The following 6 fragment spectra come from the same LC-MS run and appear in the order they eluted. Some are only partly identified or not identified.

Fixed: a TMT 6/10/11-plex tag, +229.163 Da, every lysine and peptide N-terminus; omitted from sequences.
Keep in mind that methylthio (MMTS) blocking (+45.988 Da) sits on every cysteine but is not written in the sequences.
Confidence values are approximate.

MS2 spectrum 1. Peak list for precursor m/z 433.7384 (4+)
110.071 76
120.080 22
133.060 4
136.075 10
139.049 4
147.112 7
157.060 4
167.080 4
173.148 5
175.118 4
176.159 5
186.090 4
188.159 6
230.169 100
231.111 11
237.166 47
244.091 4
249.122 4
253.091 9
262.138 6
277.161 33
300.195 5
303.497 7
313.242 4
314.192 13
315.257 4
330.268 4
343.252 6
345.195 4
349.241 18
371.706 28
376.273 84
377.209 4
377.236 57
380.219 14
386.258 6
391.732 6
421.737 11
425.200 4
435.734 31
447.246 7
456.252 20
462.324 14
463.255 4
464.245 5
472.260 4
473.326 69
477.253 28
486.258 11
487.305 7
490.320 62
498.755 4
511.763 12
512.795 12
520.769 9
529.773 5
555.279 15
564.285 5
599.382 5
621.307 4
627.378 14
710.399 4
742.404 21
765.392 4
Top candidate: FIHDQTSSNPK (0.99)
Cleavages seen: 9 of 10
Peak annotations: 376.273 (y1+); 473.326 (y2+); 237.166 (y2++); 377.236 (b1+); 490.320 (b2+); 627.378 (b3+); 314.192 (b3++); 742.404 (b4+); 371.706 (b4++); 435.734 (b5++); 486.258 (b6++); 529.773 (b7++); 477.253 (b6-H2O++); 520.769 (b7-H2O++); 564.285 (b8-H2O++); 621.307 (b9-H2O++); 349.241 (a1+); 462.324 (a2+); 599.382 (a3+); 244.091 (DQ internal); 253.091 (HD internal); 110.071 (immonium H); 120.080 (immonium F); 230.169 (whole tag)

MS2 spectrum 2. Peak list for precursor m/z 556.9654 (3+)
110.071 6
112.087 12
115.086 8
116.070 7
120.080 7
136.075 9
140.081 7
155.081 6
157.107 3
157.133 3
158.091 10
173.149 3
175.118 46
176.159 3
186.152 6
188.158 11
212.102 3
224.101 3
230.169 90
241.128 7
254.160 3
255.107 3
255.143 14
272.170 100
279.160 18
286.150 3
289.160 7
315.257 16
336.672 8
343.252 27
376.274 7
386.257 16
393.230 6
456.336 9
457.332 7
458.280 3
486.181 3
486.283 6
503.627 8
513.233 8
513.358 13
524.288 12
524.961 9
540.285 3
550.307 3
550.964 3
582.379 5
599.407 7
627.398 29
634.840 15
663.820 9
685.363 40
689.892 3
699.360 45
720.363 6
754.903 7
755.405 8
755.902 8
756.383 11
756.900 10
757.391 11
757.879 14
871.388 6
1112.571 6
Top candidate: LLGNPGSEDREPR (0.99)
Cleavages seen: 9 of 12; Protein: (3R)-3-hydroxyacyl-CoA dehydrogenase (Hsd17b8, Q6MGB5)
Peak annotations: 175.118 (y1+); 272.170 (y2+); 279.160 (y4++); 336.672 (y5++); 663.820 (y12++); 343.252 (b1+); 456.336 (b2+); 513.358 (b3+); 627.398 (b4+); 1112.571 (b9+); 634.840 (b10++); 699.360 (b11++); 157.107 (y1-H2O+); 158.091 (y1-NH3+); 254.160 (y2-H2O+); 255.143 (y2-NH3+); 540.285 (y4-NH3+); 871.388 (y7-NH3+); 513.233 (y9-NH3++); 315.257 (a1+); 599.407 (a4+); 550.964 (p-H2O+++); 155.081 (PG internal); 212.102 (NP internal); 286.150 (RE internal); 486.181 (PGSED internal); 112.087 (immonium R-NH3); 230.169 (whole tag)

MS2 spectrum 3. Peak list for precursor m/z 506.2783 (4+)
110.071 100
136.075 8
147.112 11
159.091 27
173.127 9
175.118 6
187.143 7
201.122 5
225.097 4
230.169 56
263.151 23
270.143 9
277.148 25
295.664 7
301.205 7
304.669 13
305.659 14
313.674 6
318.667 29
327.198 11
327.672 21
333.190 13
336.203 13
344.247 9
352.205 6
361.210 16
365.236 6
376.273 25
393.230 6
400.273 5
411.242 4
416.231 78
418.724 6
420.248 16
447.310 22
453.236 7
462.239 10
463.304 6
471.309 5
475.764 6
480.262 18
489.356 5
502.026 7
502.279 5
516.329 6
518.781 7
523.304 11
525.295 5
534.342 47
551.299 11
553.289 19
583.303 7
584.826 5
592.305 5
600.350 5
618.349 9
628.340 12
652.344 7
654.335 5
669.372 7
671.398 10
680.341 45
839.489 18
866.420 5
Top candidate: ADHTLSSLEPAHSAK (0.99)
Cleavages seen: 12 of 14
Peak annotations: 376.273 (y1+); 447.310 (y2+); 534.342 (y3+); 671.398 (y4+); 336.203 (y4++); 839.489 (y6+); 420.248 (y6++); 361.210 (y8+++); 584.826 (y9++); 628.340 (y10++); 301.205 (b1+); 416.231 (b2+); 553.289 (b3+); 277.148 (b3++); 654.335 (b4+); 327.672 (b4++); 592.305 (b9++); 516.329 (y3-H2O+); 327.198 (y4-H2O++); 411.242 (y6-H2O++); 475.764 (y7-H2O++); 318.667 (b4-H2O++); 418.724 (b6-H2O++); 462.239 (b7-H2O++); 518.781 (b8-H2O++); 583.303 (b9-H2O++); 525.295 (a3+); 502.026 (p-NH3++++); 173.127 (LS-CO internal); 201.122 (LS internal); 225.097 (HS internal); 110.071 (immonium H); 230.169 (whole tag); 502.279 (p-NH3++++ isotope)

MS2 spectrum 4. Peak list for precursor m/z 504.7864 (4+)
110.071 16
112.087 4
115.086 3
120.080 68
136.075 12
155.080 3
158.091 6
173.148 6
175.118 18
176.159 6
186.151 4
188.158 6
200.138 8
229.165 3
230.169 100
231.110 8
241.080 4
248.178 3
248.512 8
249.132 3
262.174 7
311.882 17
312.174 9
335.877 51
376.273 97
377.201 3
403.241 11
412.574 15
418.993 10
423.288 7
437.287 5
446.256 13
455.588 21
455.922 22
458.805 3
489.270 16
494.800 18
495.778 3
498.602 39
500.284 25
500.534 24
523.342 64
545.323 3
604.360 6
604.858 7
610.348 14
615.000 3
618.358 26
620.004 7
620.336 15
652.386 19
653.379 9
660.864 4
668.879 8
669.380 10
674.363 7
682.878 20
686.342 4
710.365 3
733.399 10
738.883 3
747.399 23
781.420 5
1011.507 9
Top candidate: KRFDTEEEFK (0.98)
Cleavages seen: 6 of 9; Protein: Arginine--tRNA ligase, cytoplasmic (Rars1, P40329)
Peak annotations: 376.273 (y1+); 523.342 (y2+); 262.174 (y2++); 652.386 (y3+); 781.420 (y4+); 1011.507 (y6+); 248.512 (b2+++); 335.877 (b4+++); 618.358 (b6++); 412.574 (b6+++); 682.878 (b7++); 455.588 (b7+++); 747.399 (b8++); 498.602 (b8+++); 437.287 (b3-NH3++); 494.800 (b4-NH3++); 545.323 (b5-NH3++); 674.363 (b7-NH3++); 738.883 (b8-NH3++); 500.284 (p-H2O++++); 500.534 (p-NH3++++); 112.087 (immonium R-NH3); 120.080 (immonium F); 230.169 (whole tag); 455.922 (b7+++ isotope)

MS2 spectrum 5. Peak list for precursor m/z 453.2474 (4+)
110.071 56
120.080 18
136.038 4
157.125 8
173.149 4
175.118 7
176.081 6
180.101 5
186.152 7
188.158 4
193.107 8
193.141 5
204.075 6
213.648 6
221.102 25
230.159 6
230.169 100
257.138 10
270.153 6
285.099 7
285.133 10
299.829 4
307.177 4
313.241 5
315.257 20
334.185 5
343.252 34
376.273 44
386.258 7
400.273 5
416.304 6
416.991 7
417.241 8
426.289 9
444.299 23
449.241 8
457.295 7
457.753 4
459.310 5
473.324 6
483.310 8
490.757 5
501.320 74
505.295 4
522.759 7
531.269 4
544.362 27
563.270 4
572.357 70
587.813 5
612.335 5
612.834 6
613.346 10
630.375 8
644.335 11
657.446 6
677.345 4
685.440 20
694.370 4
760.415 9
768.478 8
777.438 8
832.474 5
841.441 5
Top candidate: LTGAIM[+15.9949]HFGNM[+15.9949]K (0.98)
Cleavages seen: 10 of 11
Peak annotations: 376.273 (y1+); 694.370 (y4+); 841.441 (y5+); 563.270 (y7++); 343.252 (b1+); 444.299 (b2+); 501.320 (b3+); 572.357 (b4+); 685.440 (b5+); 832.474 (b6+); 644.335 (b10++); 459.310 (y2-CH4SO+); 505.295 (y2-H2O+); 630.375 (y4-CH4SO+); 677.345 (y4-NH3+); 777.438 (y5-CH4SO+); 531.269 (y7-CH4SO++); 426.289 (b2-H2O+); 483.310 (b3-H2O+); 768.478 (b6-CH4SO+); 315.257 (a1+); 416.304 (a2+); 473.324 (a3+); 544.362 (a4+); 657.446 (a5+); 257.138 (HF-CO internal); 285.099 (M[+15.9949]H internal); 285.133 (HF internal); 110.071 (immonium H); 120.080 (immonium F); 230.169 (whole tag)

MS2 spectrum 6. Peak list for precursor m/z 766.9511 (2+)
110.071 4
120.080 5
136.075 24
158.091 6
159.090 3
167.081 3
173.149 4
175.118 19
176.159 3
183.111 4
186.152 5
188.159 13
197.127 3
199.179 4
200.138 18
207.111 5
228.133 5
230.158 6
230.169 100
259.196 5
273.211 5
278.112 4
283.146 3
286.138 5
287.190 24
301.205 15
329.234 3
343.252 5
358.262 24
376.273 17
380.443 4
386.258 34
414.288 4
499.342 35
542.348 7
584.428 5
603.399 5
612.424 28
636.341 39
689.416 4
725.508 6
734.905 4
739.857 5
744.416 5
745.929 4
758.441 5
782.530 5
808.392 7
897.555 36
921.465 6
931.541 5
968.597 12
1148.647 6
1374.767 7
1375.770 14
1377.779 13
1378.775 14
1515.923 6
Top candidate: GVLILGDAYNLR (0.50); or GVLLLGDAYNLR (0.50)
I/L variants: identical fragment masses.
Peak annotations for the first candidate: 175.118 (y1+); 636.341 (y5+); 808.392 (y7+); 921.465 (y8+); 287.190 (b1+); 386.258 (b2+); 499.342 (b3+); 612.424 (b4+); 725.508 (b5+); 782.530 (b6+); 897.555 (b7+); 968.597 (b8+); 158.091 (y1-NH3+); 259.196 (a1+); 358.262 (a2+); 584.428 (a4+); 758.441 (p-NH3++); 200.138 (NL-CO internal); 228.133 (NL internal); 278.112 (YN internal); 286.138 (LGD internal); 136.075 (immonium Y); 230.169 (whole tag)

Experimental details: Organisms in this study: Mus musculus and Rattus norvegicus. The protease here was trypsin. The instrument used was Q Exactive HF.